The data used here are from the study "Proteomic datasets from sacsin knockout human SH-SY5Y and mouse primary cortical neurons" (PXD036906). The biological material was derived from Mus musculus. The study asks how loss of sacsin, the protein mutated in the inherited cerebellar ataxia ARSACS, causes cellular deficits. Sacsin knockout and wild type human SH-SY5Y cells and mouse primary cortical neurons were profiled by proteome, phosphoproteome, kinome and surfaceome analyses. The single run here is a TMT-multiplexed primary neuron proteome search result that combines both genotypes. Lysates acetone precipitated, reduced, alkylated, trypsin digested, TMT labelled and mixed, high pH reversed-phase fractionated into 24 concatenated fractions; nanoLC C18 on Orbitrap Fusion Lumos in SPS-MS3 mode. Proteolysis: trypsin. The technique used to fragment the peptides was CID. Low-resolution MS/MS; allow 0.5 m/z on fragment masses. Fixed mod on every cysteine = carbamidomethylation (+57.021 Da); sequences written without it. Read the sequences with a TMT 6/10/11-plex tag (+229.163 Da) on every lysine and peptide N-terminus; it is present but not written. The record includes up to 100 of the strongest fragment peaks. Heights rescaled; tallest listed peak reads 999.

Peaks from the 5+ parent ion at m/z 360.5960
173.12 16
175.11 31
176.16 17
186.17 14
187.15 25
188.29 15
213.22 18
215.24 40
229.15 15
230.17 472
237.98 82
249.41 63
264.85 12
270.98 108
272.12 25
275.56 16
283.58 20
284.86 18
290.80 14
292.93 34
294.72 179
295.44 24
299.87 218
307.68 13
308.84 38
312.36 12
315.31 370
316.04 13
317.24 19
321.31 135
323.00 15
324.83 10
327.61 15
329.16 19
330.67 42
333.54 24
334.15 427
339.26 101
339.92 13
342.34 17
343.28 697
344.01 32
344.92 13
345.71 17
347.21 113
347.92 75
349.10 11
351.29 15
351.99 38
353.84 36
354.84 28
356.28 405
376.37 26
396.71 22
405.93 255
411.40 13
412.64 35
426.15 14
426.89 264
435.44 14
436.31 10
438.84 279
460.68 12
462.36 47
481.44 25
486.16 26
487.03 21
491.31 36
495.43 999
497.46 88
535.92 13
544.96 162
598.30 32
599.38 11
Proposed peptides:
1. HGHEGEIVITGQHR | probable, 95%
Modifications: only the fixed ones
Molecular formula: C74[13C]4H124N25[15N]O23
Calculated mass: 1797.9437 Da
Backbone bonds with an ion: 6 of 13
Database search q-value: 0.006
From protein: Activating signal cointegrator 1 complex subunit 1 (Ascc1, Q9D8Z1)
Location: 96-109
Measured neutral mass: 1797.944 Da
What each peak is: 175.11 [y1], 270.98 [y7+++], 299.87 [y5++], 339.26 [a1], 356.28 [y6++], 405.93 [y7++], 438.84 [b6++], 462.36 [y8++], 495.43 [b7++], 497.46 [y4], 544.96 [b8++], 598.30 [y5], 599.38 [y5 isotope]